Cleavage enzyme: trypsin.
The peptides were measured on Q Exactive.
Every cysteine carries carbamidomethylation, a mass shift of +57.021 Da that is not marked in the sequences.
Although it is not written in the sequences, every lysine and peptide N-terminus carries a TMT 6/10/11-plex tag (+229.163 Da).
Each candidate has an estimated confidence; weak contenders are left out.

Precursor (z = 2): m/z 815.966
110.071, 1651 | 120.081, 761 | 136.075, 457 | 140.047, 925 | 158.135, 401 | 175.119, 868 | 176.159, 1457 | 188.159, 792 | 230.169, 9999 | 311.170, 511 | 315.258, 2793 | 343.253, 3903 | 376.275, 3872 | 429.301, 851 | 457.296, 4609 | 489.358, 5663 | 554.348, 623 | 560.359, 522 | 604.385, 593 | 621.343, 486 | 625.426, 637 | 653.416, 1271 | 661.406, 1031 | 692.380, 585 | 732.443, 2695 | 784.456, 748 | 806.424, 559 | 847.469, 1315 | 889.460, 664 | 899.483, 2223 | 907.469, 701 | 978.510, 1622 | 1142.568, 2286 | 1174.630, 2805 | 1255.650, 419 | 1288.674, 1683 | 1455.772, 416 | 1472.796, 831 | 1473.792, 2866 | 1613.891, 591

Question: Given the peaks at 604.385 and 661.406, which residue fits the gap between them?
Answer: Here the gap is 57.021, a match for glycine (G) with its residue mass of 57.021.

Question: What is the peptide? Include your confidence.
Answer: INPVMDAGDIK, probability 0.99

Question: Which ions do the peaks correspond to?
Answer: 230.169 (whole tag), 311.170 (internal NPV), 315.258 (a1), 343.253 (b1), 376.275 (y1), 429.301 (a2), 457.296 (b2), 489.358 (y2), 554.348 (b3), 604.385 (y3), 653.416 (b4), 661.406 (y4), 732.443 (y5), 784.456 (b5), 847.469 (y6), 899.483 (b6), 978.510 (y7), 1142.568 (b9), 1174.630 (y9), 1255.650 (b10), 1288.674 (y10)